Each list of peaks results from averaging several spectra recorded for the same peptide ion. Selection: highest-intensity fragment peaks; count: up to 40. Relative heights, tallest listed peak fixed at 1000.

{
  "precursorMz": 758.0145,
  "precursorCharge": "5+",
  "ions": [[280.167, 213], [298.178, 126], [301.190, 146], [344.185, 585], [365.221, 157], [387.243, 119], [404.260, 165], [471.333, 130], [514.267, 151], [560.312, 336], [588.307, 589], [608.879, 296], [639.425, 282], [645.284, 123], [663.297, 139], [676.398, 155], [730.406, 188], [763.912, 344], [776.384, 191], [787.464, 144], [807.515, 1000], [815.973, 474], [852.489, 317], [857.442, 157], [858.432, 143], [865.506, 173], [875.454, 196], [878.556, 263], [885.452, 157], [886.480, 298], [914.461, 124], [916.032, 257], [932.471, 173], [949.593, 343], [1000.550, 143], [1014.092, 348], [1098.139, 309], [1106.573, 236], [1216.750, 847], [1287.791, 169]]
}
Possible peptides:
1. TNSSSSVLVGPLFGSSAPAPVTVGNTAAPAVAAPAPAPVKK - fairly confident
Modifications: none | Theoretical neutral mass: 3785.0363 Da | Share of listed intensity explained: 66% | Bonds covered: 17 of 40 | Organism: Escherichia coli
Ion assignments: 280.167 internal PVT-18 | 298.178 internal PVT | 365.221 internal PAPV | 404.260 y8(2+) | 471.333 y4 | 608.879 y13(2+) | 639.425 y6 | 645.284 b7-18 | 663.297 b7 | 676.398 y22(3+) | 776.384 b8 | 787.464 y17(2+) | 807.515 y8 | 815.973 y18(2+) | 857.442 b9-18 | 858.432 b9-17 | 865.506 y19(2+) | 875.454 b9 | 878.556 y9 | 914.461 b10-18 | 916.032 y20(2+) | 932.471 b10 | 949.593 y10 | 1014.092 y22(2+) | 1098.139 y24(2+) | 1216.750 y13 | 1287.791 y14

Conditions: Sample origin: Escherichia coli. The data were collected using HCD fragmentation.